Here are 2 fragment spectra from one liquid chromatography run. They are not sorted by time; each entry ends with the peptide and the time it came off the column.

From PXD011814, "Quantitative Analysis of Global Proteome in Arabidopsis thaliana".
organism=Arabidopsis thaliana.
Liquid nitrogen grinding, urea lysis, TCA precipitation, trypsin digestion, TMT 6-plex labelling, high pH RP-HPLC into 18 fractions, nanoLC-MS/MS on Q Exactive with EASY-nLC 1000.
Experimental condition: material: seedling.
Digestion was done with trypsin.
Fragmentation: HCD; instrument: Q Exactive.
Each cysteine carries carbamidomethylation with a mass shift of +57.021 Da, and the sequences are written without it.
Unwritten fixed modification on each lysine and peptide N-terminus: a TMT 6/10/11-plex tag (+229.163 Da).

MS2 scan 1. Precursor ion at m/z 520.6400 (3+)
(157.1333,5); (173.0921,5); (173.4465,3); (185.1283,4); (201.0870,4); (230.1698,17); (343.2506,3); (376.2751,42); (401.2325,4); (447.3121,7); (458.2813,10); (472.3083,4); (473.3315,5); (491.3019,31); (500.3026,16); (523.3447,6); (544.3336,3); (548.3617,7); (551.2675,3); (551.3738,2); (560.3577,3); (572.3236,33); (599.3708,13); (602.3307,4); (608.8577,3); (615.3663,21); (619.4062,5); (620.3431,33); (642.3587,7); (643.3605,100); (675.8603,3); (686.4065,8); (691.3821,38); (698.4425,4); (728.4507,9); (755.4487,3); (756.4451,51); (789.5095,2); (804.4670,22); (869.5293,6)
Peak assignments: {"376.2751": "y1", "491.3019": "y2", "620.3431": "y3", "691.3821": "y4", "804.4670": "y5", "343.2506": "b1", "458.2813": "b2", "572.3236": "b3", "643.3605": "b4", "756.4451": "b5", "869.5293": "b6", "602.3307": "y3-H2O", "544.3336": "a3", "615.3663": "a4", "728.4507": "a5", "157.1333": "internal-AI-CO", "173.0921": "internal-AE-CO", "185.1283": "internal-AI", "201.0870": "internal-AE", "230.1698": "cleaved tag"}
Candidates: {"LN[Deamidated]NAILAEDK": "probable, 95%"}
Elution time: 26.3 minutes

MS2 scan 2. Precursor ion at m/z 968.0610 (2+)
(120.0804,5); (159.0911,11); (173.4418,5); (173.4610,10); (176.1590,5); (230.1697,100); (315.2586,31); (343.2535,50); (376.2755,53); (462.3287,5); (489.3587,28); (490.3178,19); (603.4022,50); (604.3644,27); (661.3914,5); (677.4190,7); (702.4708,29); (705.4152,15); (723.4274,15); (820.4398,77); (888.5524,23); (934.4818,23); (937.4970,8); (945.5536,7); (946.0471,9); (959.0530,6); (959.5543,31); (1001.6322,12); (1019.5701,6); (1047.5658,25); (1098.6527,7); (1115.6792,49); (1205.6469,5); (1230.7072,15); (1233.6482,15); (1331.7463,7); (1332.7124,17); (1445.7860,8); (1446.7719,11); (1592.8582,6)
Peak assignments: {"376.2755": "y1", "489.3587": "y2", "603.4022": "y3", "702.4708": "y4", "888.5524": "y5", "1001.6322": "y6", "1115.6792": "y7", "1230.7072": "y8", "1331.7463": "y9", "1445.7860": "y10", "1592.8582": "y11", "343.2535": "b1", "490.3178": "b2", "604.3644": "b3", "705.4152": "b4", "820.4398": "b5", "934.4818": "b6", "1047.5658": "b7", "1233.6482": "b8", "1332.7124": "b9", "1098.6527": "y7-NH3", "315.2586": "a1", "462.3287": "a2", "677.4190": "a4", "1019.5701": "a7", "1205.6469": "a8", "959.0530": "precursor-H2O++", "120.0804": "immonium F", "159.0911": "immonium W", "230.1697": "cleaved tag"}
Candidates: {"IFNTN[Deamidated]NLWVNLK": "confident, 99%"}
Elution time: 34.9 minutes